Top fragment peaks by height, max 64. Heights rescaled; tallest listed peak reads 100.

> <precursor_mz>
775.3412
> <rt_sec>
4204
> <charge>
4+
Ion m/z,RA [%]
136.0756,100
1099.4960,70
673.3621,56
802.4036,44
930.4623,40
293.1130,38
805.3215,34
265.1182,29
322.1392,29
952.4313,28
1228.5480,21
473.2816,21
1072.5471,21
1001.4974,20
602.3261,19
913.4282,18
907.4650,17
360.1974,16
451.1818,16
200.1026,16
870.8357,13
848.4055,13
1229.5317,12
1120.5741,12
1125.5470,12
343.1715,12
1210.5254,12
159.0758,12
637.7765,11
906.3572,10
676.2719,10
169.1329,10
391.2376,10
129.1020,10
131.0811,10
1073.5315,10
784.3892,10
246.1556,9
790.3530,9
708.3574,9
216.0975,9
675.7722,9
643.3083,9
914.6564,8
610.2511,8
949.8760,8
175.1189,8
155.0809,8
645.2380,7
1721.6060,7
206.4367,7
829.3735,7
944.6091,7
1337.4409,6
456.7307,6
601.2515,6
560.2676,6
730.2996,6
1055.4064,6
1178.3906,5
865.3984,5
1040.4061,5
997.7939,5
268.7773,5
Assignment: RKQDDADQDM[Oxidation]MMAGMASQAAQEAEINAR - fairly high, 95%; alternatively RKQDDADQDMM[Oxidation]MAGMASQAAQEAEINAR - very low, 5%
These differ only in where the modification sits.
Mass error: +1.1 ppm
Protein: Laminin subunit gamma-1 (LAMC1, P11047)
Position in protein: 1477-1504
Organism: Homo sapiens
Order not shown by the fragments: R1-D5, A6-D7, Q8-M10, M12-G14
Assignments (top candidate): internal AS-CO at 131.0811, internal AS at 159.0758, y1 at 175.1189, internal QA at 200.1026, internal SQ at 216.0975, y2 at 246.1556, y3-NH3 at 343.1715, y3 at 360.1974, y8-H2O²⁺ at 456.7307, y4 at 473.2816, b10-H2O²⁺ at 601.2515, y5 at 602.3261, b10²⁺ at 610.2511, b5 at 643.3083, y6 at 673.3621, b11²⁺ at 675.7722, b18³⁺ at 676.2719, y7-H2O at 784.3892, y7 at 802.4036, b14²⁺ at 805.3215, b7 at 829.3735, b15²⁺ at 870.8357, b16²⁺ at 906.3572, y8-NH3 at 913.4282, y8 at 930.4623, b17²⁺ at 949.8760, y9 at 1001.4974

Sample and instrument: The sample derives from Homo sapiens. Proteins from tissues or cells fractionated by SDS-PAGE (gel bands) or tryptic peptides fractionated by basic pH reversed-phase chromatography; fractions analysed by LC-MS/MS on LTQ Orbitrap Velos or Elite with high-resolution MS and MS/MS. Conditions of this sample: clinical group: histologically normal; time: adult; material: gallbladder; extract: basic reversed-phase peptide fractionation; method: basic reversed-phase fractionation, LTQ Orbitrap Elite; fraction: 01. Protein cleavage by trypsin. Ion dissociation was performed by HCD.